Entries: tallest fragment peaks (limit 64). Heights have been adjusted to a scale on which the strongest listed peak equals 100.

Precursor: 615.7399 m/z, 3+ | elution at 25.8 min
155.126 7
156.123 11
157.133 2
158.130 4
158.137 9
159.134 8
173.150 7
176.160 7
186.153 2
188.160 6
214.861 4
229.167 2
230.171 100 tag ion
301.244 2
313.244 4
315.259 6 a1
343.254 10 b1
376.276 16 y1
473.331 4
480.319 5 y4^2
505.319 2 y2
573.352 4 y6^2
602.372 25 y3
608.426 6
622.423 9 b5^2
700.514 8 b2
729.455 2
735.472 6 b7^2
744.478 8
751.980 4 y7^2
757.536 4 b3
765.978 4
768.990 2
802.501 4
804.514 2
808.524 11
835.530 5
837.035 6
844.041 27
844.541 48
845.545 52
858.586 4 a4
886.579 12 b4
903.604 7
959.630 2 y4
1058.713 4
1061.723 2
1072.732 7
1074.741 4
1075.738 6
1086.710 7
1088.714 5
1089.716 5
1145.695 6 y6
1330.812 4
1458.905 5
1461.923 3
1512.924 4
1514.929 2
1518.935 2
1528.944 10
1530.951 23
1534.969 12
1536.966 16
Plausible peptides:
1. (tmt)-LK(tmt)GEK(tmt)PEK(tmt) 99%
Mods: a TMT 6/10/11-plex tag on the N-terminus, a TMT 6/10/11-plex tag on K2, a TMT 6/10/11-plex tag on K5 and a TMT 6/10/11-plex tag on K8
Monoisotopic mass: 1844.1907 Da
Precursor mass error: +3.9 ppm
Matched intensity: 37%
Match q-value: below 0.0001

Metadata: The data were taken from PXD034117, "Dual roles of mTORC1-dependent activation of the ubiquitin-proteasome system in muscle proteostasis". Organism(s): Mus musculus. The sample: material: skeletal muscle. The sample was digested using trypsin. The instrument was Q Exactive HF.